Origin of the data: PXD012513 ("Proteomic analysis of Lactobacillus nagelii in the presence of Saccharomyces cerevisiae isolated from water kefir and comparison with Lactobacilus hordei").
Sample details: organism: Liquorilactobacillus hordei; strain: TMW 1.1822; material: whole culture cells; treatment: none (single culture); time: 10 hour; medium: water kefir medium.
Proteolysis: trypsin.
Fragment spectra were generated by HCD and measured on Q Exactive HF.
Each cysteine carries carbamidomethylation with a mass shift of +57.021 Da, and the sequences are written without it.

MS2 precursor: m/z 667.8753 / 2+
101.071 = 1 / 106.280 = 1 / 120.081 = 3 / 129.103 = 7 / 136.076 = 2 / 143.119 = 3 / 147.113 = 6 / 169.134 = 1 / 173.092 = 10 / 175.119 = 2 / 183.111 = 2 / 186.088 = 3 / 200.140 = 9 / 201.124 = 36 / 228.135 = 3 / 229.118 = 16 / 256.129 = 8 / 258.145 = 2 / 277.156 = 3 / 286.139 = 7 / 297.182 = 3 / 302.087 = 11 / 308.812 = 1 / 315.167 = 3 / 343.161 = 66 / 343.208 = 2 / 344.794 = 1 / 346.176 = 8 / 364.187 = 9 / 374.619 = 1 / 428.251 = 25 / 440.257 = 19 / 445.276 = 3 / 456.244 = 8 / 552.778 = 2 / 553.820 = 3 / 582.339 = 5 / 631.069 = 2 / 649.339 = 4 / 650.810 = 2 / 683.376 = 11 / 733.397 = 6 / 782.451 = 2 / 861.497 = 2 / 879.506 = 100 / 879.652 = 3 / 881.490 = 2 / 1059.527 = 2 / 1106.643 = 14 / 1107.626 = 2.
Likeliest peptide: DIGGIPVTHGQLK
Confidence in the match: firm, 99%
Close rivals: none close
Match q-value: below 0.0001; Organism: Liquorilactobacillus hordei; Measured neutral mass: 1333.736 Da
Annotated peaks: 101.071 (immonium Q) | 129.103 (y1-H2O) | 147.113 (y1) | 186.088 (internal GQ) | 201.124 (a2) | 228.135 (internal IGG) | 229.118 (b2) | 258.145 (a3) | 286.139 (b3) | 315.167 (a4) | 343.161 (b4) | 428.251 (y4-NH3) | 440.257 (y8++) | 445.276 (y4) | 456.244 (b5) | 553.820 (y11++) | 582.339 (y5) | 683.376 (y6) | 782.451 (y7) | 861.497 (y8-H2O) | 879.506 (y8) | 1106.643 (y11)